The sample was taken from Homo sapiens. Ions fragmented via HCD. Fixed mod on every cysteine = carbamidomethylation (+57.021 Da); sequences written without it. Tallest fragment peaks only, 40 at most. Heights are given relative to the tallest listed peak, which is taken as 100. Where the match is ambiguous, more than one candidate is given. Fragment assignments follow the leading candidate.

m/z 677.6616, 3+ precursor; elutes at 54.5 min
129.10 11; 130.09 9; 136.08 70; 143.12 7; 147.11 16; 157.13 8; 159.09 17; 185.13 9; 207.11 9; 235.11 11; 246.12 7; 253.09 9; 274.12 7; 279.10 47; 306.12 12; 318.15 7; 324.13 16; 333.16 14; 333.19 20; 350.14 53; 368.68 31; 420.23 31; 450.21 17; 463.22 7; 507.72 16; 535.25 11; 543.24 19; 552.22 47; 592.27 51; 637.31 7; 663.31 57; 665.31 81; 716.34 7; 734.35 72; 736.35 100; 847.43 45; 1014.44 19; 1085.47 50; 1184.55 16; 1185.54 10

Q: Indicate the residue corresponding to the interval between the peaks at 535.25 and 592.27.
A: The gap equals 57.02 and corresponds to glycine (G), which has a residue mass of 57.02.

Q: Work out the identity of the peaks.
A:
y1: 147.11
y2: 333.19
y3: 420.23
y4: 535.25
y5: 592.27
y6: 663.31
y7: 734.35
y8: 847.43
b2: 253.09
b3: 324.13
b5: 552.22
b6: 665.31
b6^2+: 333.16
b7: 736.35
b7^2+: 368.68
b8^2+: 450.21
b9: 1014.44
b9^2+: 507.72
b10: 1085.47
b10^2+: 543.24
b11: 1184.55
y1-H2O: 129.10
y1-NH3: 130.09
y7-H2O: 716.34
b3-H2O: 306.12
a6: 637.31
int(IA-CO): 157.13
int(IA): 185.13
int(AY-CO): 207.11
int(AY): 235.11
int(SW-CO): 246.12
int(SW): 274.12
int(YD): 279.10
int(AYD): 350.14
int(IAYD): 463.22
imm(Y): 136.08
imm(W): 159.09

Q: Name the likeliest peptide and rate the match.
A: HDAPMIAYDAVLAAGDSWK [99%]

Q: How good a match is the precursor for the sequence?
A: m/z (calc) = 677.6595; error = +3.1 ppm.

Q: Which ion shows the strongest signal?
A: You are looking at b7 at m/z 736.35, which corresponds to the first 7 residues (HDAPMIA), charge 1+.

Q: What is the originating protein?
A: ADP-ribosylhydrolase ARH1 (ADPRH, P54922), residues 272 to 290.

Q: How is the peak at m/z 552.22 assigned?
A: The peak at m/z 552.22 belongs to b5, i.e. the first 5 residues (HDAPM), charge 1+.